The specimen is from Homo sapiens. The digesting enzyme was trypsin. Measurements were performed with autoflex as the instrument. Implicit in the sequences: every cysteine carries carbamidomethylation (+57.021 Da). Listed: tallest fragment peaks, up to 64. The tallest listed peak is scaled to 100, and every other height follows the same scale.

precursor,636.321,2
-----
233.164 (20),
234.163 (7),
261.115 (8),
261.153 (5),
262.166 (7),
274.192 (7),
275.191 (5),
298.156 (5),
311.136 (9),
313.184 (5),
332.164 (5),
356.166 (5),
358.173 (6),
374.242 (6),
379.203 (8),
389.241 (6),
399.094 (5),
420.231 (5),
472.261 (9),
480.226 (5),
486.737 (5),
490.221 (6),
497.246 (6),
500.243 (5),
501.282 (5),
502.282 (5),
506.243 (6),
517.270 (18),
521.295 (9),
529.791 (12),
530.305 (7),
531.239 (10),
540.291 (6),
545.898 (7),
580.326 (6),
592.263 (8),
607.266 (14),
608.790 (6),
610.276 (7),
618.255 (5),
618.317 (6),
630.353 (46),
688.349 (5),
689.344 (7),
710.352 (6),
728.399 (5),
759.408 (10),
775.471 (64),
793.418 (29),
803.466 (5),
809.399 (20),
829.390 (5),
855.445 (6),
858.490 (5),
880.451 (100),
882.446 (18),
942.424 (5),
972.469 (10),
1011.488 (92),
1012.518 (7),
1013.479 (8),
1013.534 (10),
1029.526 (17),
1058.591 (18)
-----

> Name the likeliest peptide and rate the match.
FLMSYLNEVR
Estimated probability: 0.99

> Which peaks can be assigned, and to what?
517.270 [y4] | 630.353 [y5 +L] | 793.418 [y6 +Y] | 880.451 [y7 +S] | 1011.488 [y8 +M] | 506.243 [y8^2] | 500.243 [y4-NH3] | 497.246 [y8-H2O^2] | 233.164 [a2] | 332.164 [int. LMS]